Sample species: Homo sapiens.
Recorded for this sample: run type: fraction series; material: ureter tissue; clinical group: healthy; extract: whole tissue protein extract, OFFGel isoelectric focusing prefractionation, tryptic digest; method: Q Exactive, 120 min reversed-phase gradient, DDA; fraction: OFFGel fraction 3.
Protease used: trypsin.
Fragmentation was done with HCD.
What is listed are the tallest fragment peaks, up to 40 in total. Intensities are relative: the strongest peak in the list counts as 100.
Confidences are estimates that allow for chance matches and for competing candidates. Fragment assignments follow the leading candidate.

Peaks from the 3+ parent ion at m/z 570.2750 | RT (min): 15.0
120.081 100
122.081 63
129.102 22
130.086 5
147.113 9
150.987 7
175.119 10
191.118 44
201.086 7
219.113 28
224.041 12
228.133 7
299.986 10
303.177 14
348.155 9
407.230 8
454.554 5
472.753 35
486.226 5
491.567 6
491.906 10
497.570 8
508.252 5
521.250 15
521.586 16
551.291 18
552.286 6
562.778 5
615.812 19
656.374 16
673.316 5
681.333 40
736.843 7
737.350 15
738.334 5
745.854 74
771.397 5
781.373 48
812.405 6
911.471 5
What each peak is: 175.12 = y(1); 303.18 = y(2); 551.29 = y(8)++; 615.81 = y(9)++; 681.33 = y(10)++; 454.55 = y(10)+++; 745.85 = y(11)++; 497.57 = y(11)+++; 781.37 = y(12)++; 521.25 = y(12)+++; 219.11 = b(2); 348.16 = b(3); 736.84 = y(11)-H2O++; 191.12 = a(2); 201.09 = AE internal; 120.08 = immonium F; 521.59 = y(12)+++ isotope
Best match: FAEMEKQRQEEQR, 99%
Mods: none | Chemical formula: C70H113N23O25S | Theoretical neutral mass: 1707.7999 Da | Intensity explained: 63% | From protein: Nexilin (NEXN, Q0ZGT2) | Residues: 106-118 | Species: Homo sapiens | Observed mass: 1707.803 Da